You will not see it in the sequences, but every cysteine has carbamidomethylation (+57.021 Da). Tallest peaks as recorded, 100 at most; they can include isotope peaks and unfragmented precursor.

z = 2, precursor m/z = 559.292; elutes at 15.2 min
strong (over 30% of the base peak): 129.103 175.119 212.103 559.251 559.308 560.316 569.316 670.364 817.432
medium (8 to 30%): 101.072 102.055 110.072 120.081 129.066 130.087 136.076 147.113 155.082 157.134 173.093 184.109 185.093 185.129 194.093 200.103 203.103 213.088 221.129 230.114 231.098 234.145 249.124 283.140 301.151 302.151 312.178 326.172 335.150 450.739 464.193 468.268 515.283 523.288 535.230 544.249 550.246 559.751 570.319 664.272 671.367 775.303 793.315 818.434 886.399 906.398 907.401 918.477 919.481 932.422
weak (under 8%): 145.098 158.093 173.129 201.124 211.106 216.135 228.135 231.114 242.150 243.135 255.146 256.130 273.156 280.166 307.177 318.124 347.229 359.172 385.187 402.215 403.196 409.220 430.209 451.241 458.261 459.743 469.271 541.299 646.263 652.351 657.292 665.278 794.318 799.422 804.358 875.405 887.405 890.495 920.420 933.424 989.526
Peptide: AGATFTTGVHR
Posterior probability: 0.99
PTMs: none
Formula: C48H76N16O15
Theoretical neutral mass: 1116.5676 Da
Matched intensity: 51%
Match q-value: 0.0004
Observed mass: 1116.569 Da
Stretches of unproven order: A1-G2, G8-V9
Fragment matches: 175.119: y1, 312.178: y2, 468.268: y4, 569.316: y5, 670.364: y6, 817.432: y7, 409.220: y7(2+), 918.477: y8, 459.743: y8(2+), 989.526: y9, 129.066: b2, 200.103: b3, 301.151: b4, 158.093: y1-NH3, 652.351: y6-H2O, 799.422: y7-H2O, 450.739: y8-H2O(2+), 283.140: b4-H2O, 430.209: b5-H2O, 101.072: a2, 273.156: a4, 145.098: int(AT-CO), 155.082: int(AT-H2O), 173.093: int(AT), 185.093: int(TT-H2O), 203.103: int(TT), 212.103: int(GAT-H2O), 221.129: int(TF-CO), 230.114: int(GAT), 231.114: int(TF-H2O), 249.124: int(TF), 110.072: immonium H, 120.081: immonium F, 451.241: y8-H2O(2+)+i, 469.271: y4+i, 570.319: y5+i, 671.367: y6+i, 818.434: y7+i, 919.481: y8+i

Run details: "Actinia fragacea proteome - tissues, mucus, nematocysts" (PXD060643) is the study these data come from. The sample under study is from Actinia fragacea. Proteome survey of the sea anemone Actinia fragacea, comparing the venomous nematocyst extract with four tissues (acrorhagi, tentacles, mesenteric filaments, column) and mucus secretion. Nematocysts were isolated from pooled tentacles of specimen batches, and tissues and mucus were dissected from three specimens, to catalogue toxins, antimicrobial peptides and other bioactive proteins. Conditions of this sample: extract: SDT buffer protein extract, trypsin digest. Enzymatic digestion was performed using trypsin. The spectra come from Q Exactive HF, and fragmentation was by HCD.